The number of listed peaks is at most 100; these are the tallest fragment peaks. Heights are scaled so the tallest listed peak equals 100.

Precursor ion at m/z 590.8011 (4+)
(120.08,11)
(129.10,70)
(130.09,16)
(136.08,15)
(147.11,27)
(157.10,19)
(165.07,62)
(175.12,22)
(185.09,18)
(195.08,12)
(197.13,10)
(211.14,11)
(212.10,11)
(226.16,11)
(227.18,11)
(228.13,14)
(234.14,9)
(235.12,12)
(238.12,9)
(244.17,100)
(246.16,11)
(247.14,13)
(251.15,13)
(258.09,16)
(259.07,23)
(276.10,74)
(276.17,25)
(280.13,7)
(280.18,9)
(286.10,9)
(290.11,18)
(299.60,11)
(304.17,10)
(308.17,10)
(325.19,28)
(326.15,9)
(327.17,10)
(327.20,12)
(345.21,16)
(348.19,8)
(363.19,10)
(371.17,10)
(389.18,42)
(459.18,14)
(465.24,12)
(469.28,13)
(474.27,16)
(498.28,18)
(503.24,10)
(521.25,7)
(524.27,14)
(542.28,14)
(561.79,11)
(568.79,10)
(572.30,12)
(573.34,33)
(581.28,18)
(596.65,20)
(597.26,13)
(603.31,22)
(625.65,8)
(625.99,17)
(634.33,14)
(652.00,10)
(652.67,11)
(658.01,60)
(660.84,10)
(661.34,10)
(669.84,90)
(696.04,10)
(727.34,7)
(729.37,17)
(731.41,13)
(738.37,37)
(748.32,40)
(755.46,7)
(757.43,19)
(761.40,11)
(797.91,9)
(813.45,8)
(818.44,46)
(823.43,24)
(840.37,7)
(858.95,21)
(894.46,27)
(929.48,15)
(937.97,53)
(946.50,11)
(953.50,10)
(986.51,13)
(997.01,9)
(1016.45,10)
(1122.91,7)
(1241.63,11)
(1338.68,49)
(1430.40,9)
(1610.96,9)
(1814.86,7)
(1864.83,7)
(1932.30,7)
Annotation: 157.10 (int. PS-CO), 175.12 (y1), 185.09 (int. PS), 211.14 (int. LP), 212.10 (b2-CH4SO), 235.12 (int. HP), 251.15 (int. LH), 258.09 (b2-H2O), 259.07 (b2-NH3), 276.10 (b2), 308.17 (int. GLH), 325.19 (b3-CH4SO), 327.17 (int. PSAA), 371.17 (b3-H2O), 389.18 (b3), 465.24 (y8-NH3 2+), 474.27 (y4), 503.24 (b10-NH3 2+), 521.25 (int. PTGHQ), 542.28 (y9 2+), 561.79 (y10-H2O 2+), 596.65 (y17 3+), 603.31 (y5), 625.65 (y18 3+), 625.99 (y18 3+ iso1), 658.01 (y19 3+), 660.84 (y12-H2O 2+), 661.34 (y12-NH3 2+), 669.84 (y12 2+), 729.37 (b21 3+), 731.41 (y6), 738.37 (y13 2+), 818.44 (y7), 823.43 (y15 2+), 858.95 (y16 2+), 894.46 (y17 2+), 929.48 (y8-NH3), 937.97 (y18 2+), 946.50 (y8), 986.51 (y19 2+), 1241.63 (y11), 1338.68 (y12)
Hits:
#1 M(ox)QLPSAAGLHPTGHQSKEELGR	high
Mods: oxidation on M1
Matched intensity: 51%
Backbone bonds with an ion: 16 of 21
Protein: Ribosome biogenesis regulatory protein homolog (RRS1, Q15050)
Position in protein: 199-220
Measured neutral mass: 2359.175 Da
Order not fixed by the main ion series: M1-Q2, G8-L9, T12-G13, E19-G21

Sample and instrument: The sample was prepared from Homo sapiens. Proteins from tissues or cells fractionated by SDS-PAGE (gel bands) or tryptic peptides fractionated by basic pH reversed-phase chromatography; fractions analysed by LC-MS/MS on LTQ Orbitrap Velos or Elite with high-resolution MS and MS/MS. Sample conditions: clinical group: histologically normal; time: fetal; material: ovary; extract: basic reversed-phase peptide fractionation; method: basic reversed-phase fractionation, LTQ Orbitrap Elite; fraction: 24. The protein sample was treated with trypsin for digestion. Acquired with HCD fragmentation.